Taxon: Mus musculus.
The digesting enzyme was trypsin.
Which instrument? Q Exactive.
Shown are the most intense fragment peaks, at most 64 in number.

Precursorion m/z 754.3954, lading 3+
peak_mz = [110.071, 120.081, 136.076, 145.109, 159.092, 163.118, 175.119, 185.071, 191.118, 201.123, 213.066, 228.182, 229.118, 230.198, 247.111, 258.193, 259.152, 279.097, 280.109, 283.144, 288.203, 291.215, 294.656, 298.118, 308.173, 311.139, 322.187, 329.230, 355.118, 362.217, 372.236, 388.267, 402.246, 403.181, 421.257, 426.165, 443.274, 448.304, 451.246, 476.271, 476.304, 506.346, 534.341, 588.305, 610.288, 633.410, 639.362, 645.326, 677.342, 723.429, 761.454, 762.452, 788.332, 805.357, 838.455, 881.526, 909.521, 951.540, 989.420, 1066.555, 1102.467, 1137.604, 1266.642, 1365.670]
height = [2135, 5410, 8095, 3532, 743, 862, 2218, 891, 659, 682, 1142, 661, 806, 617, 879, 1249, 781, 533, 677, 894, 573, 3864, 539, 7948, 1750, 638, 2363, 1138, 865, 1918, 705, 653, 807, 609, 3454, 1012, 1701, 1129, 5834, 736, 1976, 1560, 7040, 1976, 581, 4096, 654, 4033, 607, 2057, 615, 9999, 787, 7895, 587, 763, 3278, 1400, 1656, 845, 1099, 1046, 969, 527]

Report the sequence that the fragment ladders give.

The precursor, m/z 754.3954 with charge state 3+, has neutral mass 2260.164 Da.

Beginning at water plus a proton (19.018), read the y ions from the C-terminus:
y1 175.119: +156.101 = R
y2 322.187: +147.068 = F
y4 723.429: +401.242 = possibly E + K(+144.10) (order not shown)
y5 838.455: +115.026 = D
y6 951.540: +113.085 = L/I
y7 1066.555: +115.015 = D
y8 1137.604: +71.049 = A
y9 1266.642: +129.038 = E
Subtracting the last y ion from MH+: 994.53 = an open gap

b-ion series, N-terminus onward, starting at 1.007 (a proton):
b1 258.193: +257.186 = L/I with the terminal +144.10
b2 329.230: +71.037 = A
b3 476.304: +147.074 = F
b4 639.362: +163.058 = Y

From b 639.362, y 1266.642 and the neutral mass: 356.17 = an open gap

Reading, N- to C-terminus: [iTRAQ4plex]-LAFY[356.17]EADLD[401.242]FR (unresolved stretches are given as masses). I and L are not distinguished.

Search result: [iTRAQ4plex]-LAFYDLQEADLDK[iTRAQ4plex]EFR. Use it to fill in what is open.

356.17 Da is DLQ, whose residues add up to 356.170.
401.242 Da is K[iTRAQ4plex]E, whose residues add up to 401.240.
The peptide's calculated mass is 2260.162 Da.

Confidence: almost certain, 99%
Labelled peaks: 120.081 imm F; 136.076 imm Y; 145.109 tag ion; 175.119 y1; 230.198 a1; 258.193 b1; 322.187 y2; 329.230 b2; 362.217 y4(2+); 426.165 internal FYD; 448.304 a3; 476.271 y6(2+); 476.304 b3; 639.362 b4; 723.429 y4; 838.455 y5; 951.540 y6; 1066.555 y7; 1137.604 y8; 1266.642 y9